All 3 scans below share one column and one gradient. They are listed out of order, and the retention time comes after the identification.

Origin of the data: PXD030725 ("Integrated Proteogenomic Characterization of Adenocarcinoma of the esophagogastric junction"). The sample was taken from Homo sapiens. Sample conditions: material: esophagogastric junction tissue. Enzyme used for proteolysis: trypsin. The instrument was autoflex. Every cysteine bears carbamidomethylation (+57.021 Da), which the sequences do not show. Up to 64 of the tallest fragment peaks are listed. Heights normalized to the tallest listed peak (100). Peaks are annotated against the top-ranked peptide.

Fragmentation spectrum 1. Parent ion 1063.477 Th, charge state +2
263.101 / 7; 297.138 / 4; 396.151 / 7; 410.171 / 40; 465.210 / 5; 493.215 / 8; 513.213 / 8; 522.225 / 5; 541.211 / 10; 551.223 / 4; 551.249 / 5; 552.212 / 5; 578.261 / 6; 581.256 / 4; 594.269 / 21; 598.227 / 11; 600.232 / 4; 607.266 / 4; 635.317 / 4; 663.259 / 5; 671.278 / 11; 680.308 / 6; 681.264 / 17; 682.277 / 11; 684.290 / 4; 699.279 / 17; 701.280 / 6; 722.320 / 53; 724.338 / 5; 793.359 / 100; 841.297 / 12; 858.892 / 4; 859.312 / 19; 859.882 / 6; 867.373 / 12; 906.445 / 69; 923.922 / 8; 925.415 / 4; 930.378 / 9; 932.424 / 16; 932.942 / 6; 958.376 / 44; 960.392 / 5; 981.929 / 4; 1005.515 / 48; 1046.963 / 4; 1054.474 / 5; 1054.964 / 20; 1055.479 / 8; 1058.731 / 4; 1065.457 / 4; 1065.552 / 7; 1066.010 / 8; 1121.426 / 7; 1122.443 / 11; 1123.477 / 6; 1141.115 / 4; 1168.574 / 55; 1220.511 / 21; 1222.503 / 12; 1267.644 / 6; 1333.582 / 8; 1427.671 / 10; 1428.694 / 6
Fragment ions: {"793.36": "y7", "906.45": "y8", "1168.57": "y10", "722.32": "y6", "1005.52": "y9", "958.38": "b8", "410.17": "b3", "594.27": "y5", "1220.51": "b10", "1054.96": "precursor-NH3(2+)", "859.31": "b7", "699.28": "b6", "681.26": "b6-H2O", "932.42": "y16(2+)", "841.30": "b7-H2O", "598.23": "b5", "1427.67": "y12", "541.21": "b4", "930.38": "a8", "513.21": "a4", "1333.58": "b11", "493.22": "y4", "923.92": "y16-NH3(2+)", "263.10": "b2", "1121.43": "b9", "1267.64": "y11", "1054.47": "precursor-H2O(2+)", "858.89": "y15(2+)"}
Best hit: FDFMGTCVYVLAQTCGTR
Posterior probability: 0.99
Retention time: 78.1 min

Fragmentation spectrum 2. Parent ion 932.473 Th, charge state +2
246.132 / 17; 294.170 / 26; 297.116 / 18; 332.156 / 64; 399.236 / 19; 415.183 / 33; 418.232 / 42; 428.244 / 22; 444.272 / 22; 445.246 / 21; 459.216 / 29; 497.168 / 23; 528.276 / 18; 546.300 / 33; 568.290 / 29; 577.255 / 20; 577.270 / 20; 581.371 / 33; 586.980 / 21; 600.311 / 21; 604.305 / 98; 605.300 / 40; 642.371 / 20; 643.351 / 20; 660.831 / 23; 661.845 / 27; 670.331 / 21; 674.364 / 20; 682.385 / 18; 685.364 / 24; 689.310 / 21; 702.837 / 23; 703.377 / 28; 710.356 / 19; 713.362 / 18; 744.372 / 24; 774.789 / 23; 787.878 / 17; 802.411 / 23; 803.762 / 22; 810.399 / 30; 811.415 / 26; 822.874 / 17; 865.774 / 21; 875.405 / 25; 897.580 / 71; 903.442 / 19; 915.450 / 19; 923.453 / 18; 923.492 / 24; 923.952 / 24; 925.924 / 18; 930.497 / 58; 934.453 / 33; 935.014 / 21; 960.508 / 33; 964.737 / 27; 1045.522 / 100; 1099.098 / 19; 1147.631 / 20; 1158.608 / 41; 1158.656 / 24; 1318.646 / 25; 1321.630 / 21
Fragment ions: {"1045.52": "y9", "604.31": "y5", "332.16": "b3", "930.50": "y8", "418.23": "y4", "1158.61": "y10", "546.30": "b5", "810.40": "y14(2+)", "703.38": "y6", "1318.65": "y11", "685.36": "y6-H2O", "923.95": "precursor-NH3(2+)", "445.25": "b4", "399.24": "internal LVW", "710.36": "y12(2+)", "923.45": "precursor-H2O(2+)", "528.28": "b5-H2O"}
Best hit: PFSITCLDNLVWSSPK
Posterior probability: 0.99
Retention time: 81.3 min

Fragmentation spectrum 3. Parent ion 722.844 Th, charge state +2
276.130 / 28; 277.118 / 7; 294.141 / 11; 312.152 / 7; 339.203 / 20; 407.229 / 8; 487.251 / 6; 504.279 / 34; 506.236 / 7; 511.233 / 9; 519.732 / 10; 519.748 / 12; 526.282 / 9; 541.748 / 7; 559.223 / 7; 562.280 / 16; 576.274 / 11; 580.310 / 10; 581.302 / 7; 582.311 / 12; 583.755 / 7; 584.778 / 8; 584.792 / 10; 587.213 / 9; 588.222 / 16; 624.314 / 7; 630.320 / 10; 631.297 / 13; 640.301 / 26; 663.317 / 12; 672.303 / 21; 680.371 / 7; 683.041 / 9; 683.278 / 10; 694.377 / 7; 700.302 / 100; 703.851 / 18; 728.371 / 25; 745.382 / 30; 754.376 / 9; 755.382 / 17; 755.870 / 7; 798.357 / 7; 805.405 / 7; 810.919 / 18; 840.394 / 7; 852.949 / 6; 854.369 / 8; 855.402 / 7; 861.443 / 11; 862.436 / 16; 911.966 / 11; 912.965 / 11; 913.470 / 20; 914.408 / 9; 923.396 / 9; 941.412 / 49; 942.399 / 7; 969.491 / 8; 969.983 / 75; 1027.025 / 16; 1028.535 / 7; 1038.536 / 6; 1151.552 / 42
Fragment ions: {"700.30": "b6", "941.41": "b9", "1151.55": "b11", "504.28": "y4", "745.38": "y7", "276.13": "y2-H2O", "640.30": "b12(2+)", "728.37": "y7-NH3", "672.30": "a6", "631.30": "y6-NH3", "576.27": "b11(2+)", "294.14": "y2", "683.28": "b6-NH3", "630.32": "y6-H2O", "519.73": "b10(2+)", "587.21": "b5", "923.40": "b9-H2O", "854.37": "b8", "407.23": "y3", "559.22": "a5", "277.12": "y2-NH3", "487.25": "y4-NH3"}
Best hit: YDGNHIPGSPLQF
Posterior probability: 0.99
Retention time: 58.5 min